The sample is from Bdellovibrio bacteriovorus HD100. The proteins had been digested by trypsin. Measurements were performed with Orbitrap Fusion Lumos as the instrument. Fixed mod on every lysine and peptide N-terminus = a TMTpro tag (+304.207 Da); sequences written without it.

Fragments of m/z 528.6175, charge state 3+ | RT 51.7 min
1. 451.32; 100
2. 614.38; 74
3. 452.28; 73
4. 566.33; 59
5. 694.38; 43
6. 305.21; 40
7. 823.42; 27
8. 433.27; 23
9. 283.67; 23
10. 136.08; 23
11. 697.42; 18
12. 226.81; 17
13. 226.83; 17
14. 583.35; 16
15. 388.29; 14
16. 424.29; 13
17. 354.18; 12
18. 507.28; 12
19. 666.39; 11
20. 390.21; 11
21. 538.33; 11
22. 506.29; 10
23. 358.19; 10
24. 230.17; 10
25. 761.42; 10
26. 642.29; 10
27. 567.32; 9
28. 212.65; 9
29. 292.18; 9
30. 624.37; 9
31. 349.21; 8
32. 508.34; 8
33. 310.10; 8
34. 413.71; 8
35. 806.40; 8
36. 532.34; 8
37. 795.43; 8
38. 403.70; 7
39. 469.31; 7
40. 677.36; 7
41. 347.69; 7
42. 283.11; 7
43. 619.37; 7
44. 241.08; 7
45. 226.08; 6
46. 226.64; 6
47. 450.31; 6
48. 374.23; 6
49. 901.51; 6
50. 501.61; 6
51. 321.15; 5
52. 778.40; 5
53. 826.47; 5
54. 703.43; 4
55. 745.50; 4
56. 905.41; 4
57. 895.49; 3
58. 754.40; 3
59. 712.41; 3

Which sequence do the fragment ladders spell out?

The precursor has m/z 528.6175 and charge 3+, which gives a neutral mass of 1582.831 Da.

y ladder, read from the C-terminal end, beginning with water plus a proton (19.018):
y1 451.32: +432.30 = K(+304.21)
y2 614.38: +163.06 = Y
y3 761.42: +147.04 = M(+15.99)
What remains between the final y ion and the whole peptide (MH+)? 822.42 = residues left unassigned

b series, N-terminal residue first, counted from a proton (1.007):
b1 452.28: +451.27 = F with the terminal +304.21
b2 566.33: +114.05 = N
b3 694.38: +128.05 = Q
b4 823.42: +129.04 = E
Subtracting water and the last b ion from MH+: 742.41 = residues left unassigned

It matches FNQEM(ox)YK, which is 1582.831 Da by calculation.

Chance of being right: 99%
Explained peaks:
* 136.08 = imm Y
* 305.21 = intact tag
* 424.29 = a1
* 451.32 = y1
* 452.28 = b1
* 507.28 = precursor-CH4SO 3+
* 538.33 = a2
* 566.33 = b2
* 614.38 = y2
* 666.39 = a3
* 677.36 = b3-NH3
* 694.38 = b3
* 697.42 = y3-CH4SO
* 761.42 = y3
* 795.43 = a4
* 806.40 = b4-NH3
* 823.42 = b4
* 826.47 = y4-CH4SO